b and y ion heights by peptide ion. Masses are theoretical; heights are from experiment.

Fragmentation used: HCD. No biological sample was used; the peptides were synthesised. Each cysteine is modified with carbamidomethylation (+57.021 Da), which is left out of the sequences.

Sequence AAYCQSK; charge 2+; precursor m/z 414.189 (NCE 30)
143.081 34 b2
147.113 16 y1
234.145 13 y2
343.152 29 y5 2+
362.203 14 y3
378.671 5 y6 2+
522.234 73 y4
685.297 100 y5
756.334 30 y6

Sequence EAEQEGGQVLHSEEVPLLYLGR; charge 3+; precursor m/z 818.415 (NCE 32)
175.119 6 y1
201.087 22 b2
232.140 7 y2
330.130 7 b3
345.224 10 y3
416.258 22 y7 2+
458.188 3 b4
465.792 2 y8 2+
508.288 26 y4
587.231 4 b5
621.372 25 y5
706.880 23 y12 2+
734.456 13 y6
763.422 6 y13 2+
812.956 4 y14 2+
831.509 100 y7
876.986 2 y15 2+
905.497 8 y16 2+
930.577 13 y8
934.007 40 y17 2+
998.529 24 y18 2+
1059.620 12 y9
1062.558 5 y19 2+
1127.079 5 y20 2+
1178.544 2 b11
1188.662 10 y10
1275.694 35 y11
1412.753 22 y12
1523.661 1 b14
1525.837 9 y13
1622.729 1 b15

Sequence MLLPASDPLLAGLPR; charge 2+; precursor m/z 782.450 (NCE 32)
175.119 2 y1
245.132 61 b2
272.172 8 y2
358.216 9 b3
385.256 1 y3
418.771 3 y8 2+
442.277 9 y4
455.269 1 b4
513.314 13 y5
526.306 1 b5
555.319 1 y11 2+
603.846 54 y12 2+
613.338 1 b6
626.398 8 y6
660.388 11 y13 2+
728.365 1 b7
739.482 3 y7
836.535 100 y8
951.562 12 y9
1038.594 27 y10
1109.631 18 y11
1206.684 90 y12
1319.768 6 y13

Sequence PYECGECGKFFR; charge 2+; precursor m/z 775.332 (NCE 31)
175.119 27 y1
261.123 69 b2
322.187 23 y2
390.166 42 b3
469.256 36 y3
500.737 5 y8 2+
550.197 15 b4
580.752 41 y9 2+
597.351 5 y4
645.274 44 y10 2+
654.372 25 y5
726.805 65 y11 2+
736.261 12 b6
814.403 43 y6
943.445 16 y7
1000.467 73 y8
1081.408 7 b9
1160.498 99 y9
1289.540 100 y10
1452.604 30 y11

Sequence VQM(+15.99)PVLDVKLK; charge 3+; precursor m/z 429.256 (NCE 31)
147.113 28 y1
228.134 64 b2
244.184 38 y4 2+
260.197 43 y2
301.697 4 y5 2+
358.239 7 y6 2+
375.170 51 b3
388.292 44 y3
456.300 54 y8 2+
472.222 14 b4
487.360 58 y4
529.818 8 y9 2+
571.291 14 b5
602.387 85 y5
715.471 100 y6
799.402 1 b7
814.540 25 y7
911.592 46 y8

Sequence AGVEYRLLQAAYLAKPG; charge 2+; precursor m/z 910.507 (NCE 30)
173.092 89 y2
228.134 6 b3
301.187 65 y3
357.177 4 b4
372.224 15 y4
485.308 7 y5
515.788 36 b9 2+
551.306 100 b10 2+
586.825 97 b11 2+
668.356 43 b12 2+
676.341 6 b6
724.898 10 b13 2+
760.417 6 b14 2+
790.446 4 y8
872.991 18 b16 2+
902.509 26 b8
1030.568 17 b9
1031.588 14 y10
1101.605 19 b10
1144.672 6 y11
1172.642 81 b11
1335.706 71 b12
1448.790 60 b13
1519.827 84 b14
1647.922 13 b15

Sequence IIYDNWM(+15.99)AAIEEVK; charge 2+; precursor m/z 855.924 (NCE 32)
147.113 32 y1
227.175 100 b2
246.181 43 y2
375.224 25 y3
390.239 5 b3
504.266 58 y4
505.266 14 b4
546.773 6 y9 2+
603.795 3 y10 2+
617.350 43 y5
619.309 5 b5
688.388 49 y6
742.840 3 y12 2+
759.425 75 y7
799.382 1 y13 2+
805.388 5 b6
906.460 56 y8
952.423 1 b7
1092.539 26 y9
1094.498 4 b9
1206.582 19 y10
1207.582 6 b10
1321.609 28 y11
1484.673 34 y12
1597.757 1 y13

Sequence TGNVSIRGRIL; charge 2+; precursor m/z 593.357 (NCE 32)
132.102 16 y1
159.076 19 b2
245.186 10 y2
273.119 75 b3
364.250 4 y6 2+
372.188 14 b4
407.767 8 y7 2+
458.309 34 y4
459.220 6 b5
471.267 100 b9 2+
514.322 14 y9 2+
527.809 26 b10 2+
542.833 14 y10 2+
728.405 13 b7
814.526 8 y7

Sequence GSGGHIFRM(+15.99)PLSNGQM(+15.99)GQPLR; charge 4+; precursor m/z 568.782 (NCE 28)
145.061 9 b2
175.119 18 y1
193.132 10 y3 2+
288.203 5 y2
359.189 8 y6 2+
385.256 100 y3
396.163 2 b5
423.219 2 y7 2+
476.566 16 b14 3+
480.229 3 b9 2+
509.247 3 b6
528.756 2 b10 2+
570.336 62 y5
585.298 19 b11 2+
628.814 11 b12 2+
656.315 3 b7
685.835 17 b13 2+
714.346 32 b14 2+
717.371 31 y6
730.853 2 y13 2+
778.375 38 b15 2+
812.416 6 b8
959.452 3 b9

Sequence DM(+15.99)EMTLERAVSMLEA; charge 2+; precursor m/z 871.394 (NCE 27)
219.098 34 y2
263.070 28 b2
332.182 80 y3
392.112 32 b3
547.236 26 b9 2+
550.254 14 y5
596.770 29 b10 2+
640.286 88 b11 2+
1005.503 24 y9
1022.428 19 b8
1093.465 17 b9
1118.587 20 y10
1192.534 100 b10
1219.635 23 y11
1279.566 27 b11
1523.690 20 b13

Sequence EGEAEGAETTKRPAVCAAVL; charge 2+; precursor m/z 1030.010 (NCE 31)
187.071 52 b2
231.170 17 y2
316.114 100 b3
387.151 61 b4
516.194 31 b5
573.215 15 b6
644.252 23 b7
714.342 13 b14 2+
800.433 17 y8
1084.630 13 y10
1185.677 15 y11
1259.586 22 b12
1286.725 44 y12
1486.805 14 y14
1543.826 23 y15

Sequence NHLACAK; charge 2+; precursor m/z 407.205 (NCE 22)
147.113 13 y1
218.150 5 y2
252.109 73 b2
350.184 53 y6 2+
365.193 18 b3
378.181 8 y3
436.230 4 b4
449.218 43 y4
562.302 100 y5
596.261 5 b5
667.298 7 b6
699.361 4 y6

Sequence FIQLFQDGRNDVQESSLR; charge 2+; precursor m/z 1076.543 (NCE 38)
175.119 53 y1
261.160 14 b2
288.203 10 y2
389.218 81 b3
462.267 49 y4
502.302 10 b4
630.818 100 y11 2+
719.368 13 y6
818.437 52 y7
1047.506 11 y9
1334.649 11 b11